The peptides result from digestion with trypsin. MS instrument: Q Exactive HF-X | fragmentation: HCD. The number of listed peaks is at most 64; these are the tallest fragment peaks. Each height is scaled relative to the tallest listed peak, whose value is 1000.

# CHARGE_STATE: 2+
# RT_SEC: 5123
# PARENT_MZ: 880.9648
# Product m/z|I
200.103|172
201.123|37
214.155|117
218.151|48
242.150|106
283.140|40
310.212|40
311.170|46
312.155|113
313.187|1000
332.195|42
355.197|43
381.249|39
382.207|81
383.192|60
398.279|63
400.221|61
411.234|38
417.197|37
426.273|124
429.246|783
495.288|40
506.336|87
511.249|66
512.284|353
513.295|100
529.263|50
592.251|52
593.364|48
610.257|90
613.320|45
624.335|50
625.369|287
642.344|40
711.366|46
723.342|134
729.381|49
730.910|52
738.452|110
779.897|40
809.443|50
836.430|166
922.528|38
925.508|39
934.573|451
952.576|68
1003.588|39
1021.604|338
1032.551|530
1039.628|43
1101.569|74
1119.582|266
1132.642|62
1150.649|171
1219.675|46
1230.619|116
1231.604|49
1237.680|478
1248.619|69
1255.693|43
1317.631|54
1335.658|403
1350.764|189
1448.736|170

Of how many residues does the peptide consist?
The peptide has 16 residues.

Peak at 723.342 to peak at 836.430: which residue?
Peak-to-peak difference 113.088; matches leucine or isoleucine (L/I), residue mass 113.084.

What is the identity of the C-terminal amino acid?
Lysine (K)

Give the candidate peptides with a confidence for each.
IAQLSESPVILT(ph)PNAK [almost certain]

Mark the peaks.
200.103 (int(AQ)), 201.123 (y2-NH3), 214.155 (int(QL-CO)), 218.151 (y2), 242.150 (int(QL)), 283.140 (int(PNA)), 310.212 (int(PVI)), 313.187 (b3), 332.195 (y3), 398.279 (a4), 400.221 (int(AQLS)), 411.234 (y4-H2O), 417.197 (int(LSES)), 426.273 (b4), 429.246 (y4), 495.288 (b5-H2O), 512.284 (y5-H3PO4), 513.295 (b5), 592.251 (y5-H2O), 610.257 (y5), 624.335 (b6-H2O), 625.369 (y6-H3PO4), 642.344 (b6), 711.366 (b7-H2O), 723.342 (y6), 729.381 (b7), 738.452 (y7-H3PO4), 779.897 (y14-H2O 2+), 836.430 (y7), 925.508 (b9), 934.573 (y9-H3PO4), 1021.604 (y10-H3PO4), 1032.551 (y9), 1101.569 (y10-H2O), 1119.582 (y10), 1150.649 (y11-H3PO4), 1230.619 (y11-H2O), 1231.604 (y11-NH3), 1237.680 (y12-H3PO4), 1248.619 (y11), 1317.631 (y12-H2O), 1335.658 (y12), 1350.764 (y13-H3PO4), 1448.736 (y13)

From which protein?
Rho GTPase-activating protein 11A (ARHGAP11A, Q6P4F7), residues 312 to 327.

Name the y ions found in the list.
y2, y3, y4, y5, y6, y7, y9, y10, y11, y12 and y13.

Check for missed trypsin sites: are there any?
No site was missed.